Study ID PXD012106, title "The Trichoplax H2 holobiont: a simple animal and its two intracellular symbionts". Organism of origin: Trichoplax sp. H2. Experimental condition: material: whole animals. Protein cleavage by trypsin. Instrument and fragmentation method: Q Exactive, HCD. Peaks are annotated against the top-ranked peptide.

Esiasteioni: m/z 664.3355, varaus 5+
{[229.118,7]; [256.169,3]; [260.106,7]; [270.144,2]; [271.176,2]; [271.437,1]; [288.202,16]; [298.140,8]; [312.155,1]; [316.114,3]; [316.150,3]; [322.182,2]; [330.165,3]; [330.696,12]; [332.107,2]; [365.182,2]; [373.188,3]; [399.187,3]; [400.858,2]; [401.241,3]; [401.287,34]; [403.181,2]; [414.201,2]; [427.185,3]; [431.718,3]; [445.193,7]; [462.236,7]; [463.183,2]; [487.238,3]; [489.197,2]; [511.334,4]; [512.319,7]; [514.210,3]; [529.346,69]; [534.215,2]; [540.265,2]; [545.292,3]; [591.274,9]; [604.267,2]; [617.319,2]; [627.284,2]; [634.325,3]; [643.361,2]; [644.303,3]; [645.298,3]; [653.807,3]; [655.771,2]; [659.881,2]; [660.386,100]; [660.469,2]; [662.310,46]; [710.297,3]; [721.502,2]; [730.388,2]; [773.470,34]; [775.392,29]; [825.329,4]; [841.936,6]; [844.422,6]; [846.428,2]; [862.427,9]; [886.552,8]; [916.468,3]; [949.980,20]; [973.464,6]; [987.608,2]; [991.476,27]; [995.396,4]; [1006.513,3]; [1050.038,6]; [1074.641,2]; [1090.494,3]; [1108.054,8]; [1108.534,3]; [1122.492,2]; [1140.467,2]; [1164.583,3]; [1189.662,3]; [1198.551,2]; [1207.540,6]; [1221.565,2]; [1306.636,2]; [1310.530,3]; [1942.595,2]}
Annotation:
- internal-LD, 229.118
- internal-MQ, 260.106
- y_2-NH3, 271.176
- y_2, 288.202
- internal-LDS-H2O, 298.140
- internal-ISE-H2O, 312.155
- internal-DEA, 316.114
- internal-LDS, 316.150
- y_5-NH3++, 322.182
- internal-ISE, 330.165
- y_5++, 330.696
- internal-SED, 332.107
- internal-IMQ, 373.188
- y_3, 401.287
- internal-DSLS, 403.181
- b_8++, 431.718
- internal-SELD, 445.193
- b_4, 462.236
- internal-AFDE, 463.183
- b_9-H2O++, 487.238
- y_4-H2O, 511.334
- y_4-NH3, 512.319
- y_4, 529.346
- b_5, 591.274
- y_5-NH3, 643.361
- b_6-H2O, 644.303
- b_6-NH3, 645.298
- b_12++, 653.807
- y_5, 660.386
- b_6, 662.310
- y_6, 773.470
- b_7, 775.392
- y_14++, 841.936
- b_8-H2O, 844.422
- b_8, 862.427
- y_7, 886.552
- y_16++, 949.980
- b_9-H2O, 973.464
- y_8, 987.608
- b_9, 991.476
- y_17++, 1006.513
- y_18++, 1050.038
- y_9, 1074.641
- b_20++, 1122.492
- y_10, 1189.662
- b_22-H2O++, 1207.540
- b_12, 1306.636
Leading candidate: KAFDEAISELDSLSEDSYKDSTLIMQLLR (99%)
Chemical formula: C144H233N35O52S
Monoisotopic mass: 3316.6385 Da
Matched intensity: 86%